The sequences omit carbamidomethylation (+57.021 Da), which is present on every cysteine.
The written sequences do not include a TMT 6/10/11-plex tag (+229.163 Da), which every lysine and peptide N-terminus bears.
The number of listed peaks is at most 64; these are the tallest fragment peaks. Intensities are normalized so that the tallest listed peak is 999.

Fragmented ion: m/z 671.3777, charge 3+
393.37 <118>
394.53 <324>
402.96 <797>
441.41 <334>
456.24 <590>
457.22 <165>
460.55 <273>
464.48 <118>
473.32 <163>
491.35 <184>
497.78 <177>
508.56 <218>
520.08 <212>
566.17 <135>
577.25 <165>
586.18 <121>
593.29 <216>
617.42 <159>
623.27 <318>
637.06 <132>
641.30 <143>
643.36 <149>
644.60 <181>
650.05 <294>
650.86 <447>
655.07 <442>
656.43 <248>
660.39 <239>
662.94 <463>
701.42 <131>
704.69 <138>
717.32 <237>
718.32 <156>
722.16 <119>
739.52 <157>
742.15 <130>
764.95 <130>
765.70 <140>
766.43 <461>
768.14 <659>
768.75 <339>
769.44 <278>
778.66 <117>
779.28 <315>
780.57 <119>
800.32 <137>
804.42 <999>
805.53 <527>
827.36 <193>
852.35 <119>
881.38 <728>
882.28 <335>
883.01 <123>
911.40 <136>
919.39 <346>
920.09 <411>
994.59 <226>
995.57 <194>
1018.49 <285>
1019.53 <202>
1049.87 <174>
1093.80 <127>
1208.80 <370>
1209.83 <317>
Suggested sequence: FYEVILVDPNHPAIR 0.99
Modified residues: only the fixed ones
Elemental formula: C92[13C]4H147N22[15N]O24
Share of listed intensity explained: 45%
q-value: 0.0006
Source protein: Ribosomal protein L15 (PAPYR_7334, A0ABQ8UDB3)
Neutral mass: 2011.111 Da
Order not shown by the fragments: F1-V4, P9-N10, A13-R15
Ions assigned: y7 804.42, y7^2 402.96, b5 881.38, y4 456.24, y7 13C 805.53, b8 1208.80, y8 or b14^2 919.39, b5 13C 882.28, y11^2 623.27, b8 13C 1209.83, b11^2 779.28, y9 1018.49, y8^2 460.55, b6 994.59, y5 593.29, y9 13C 1019.53, b12^2 827.36, y4 13C 457.22, a3 641.30, y10^2 566.17, b10-H2O^2 701.42, b7 1093.80

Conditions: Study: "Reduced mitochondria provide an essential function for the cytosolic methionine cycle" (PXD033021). The sample originates from Paratrimastix pyriformis. Recorded for this sample: material: cells; tmt channels: differential centrifugation subcellular fractions (LOPIT). enzyme=trypsin. Note that the data were acquired on Orbitrap Fusion with CID fragmentation. Fragments were measured at unit resolution, so match them within 0.5 m/z.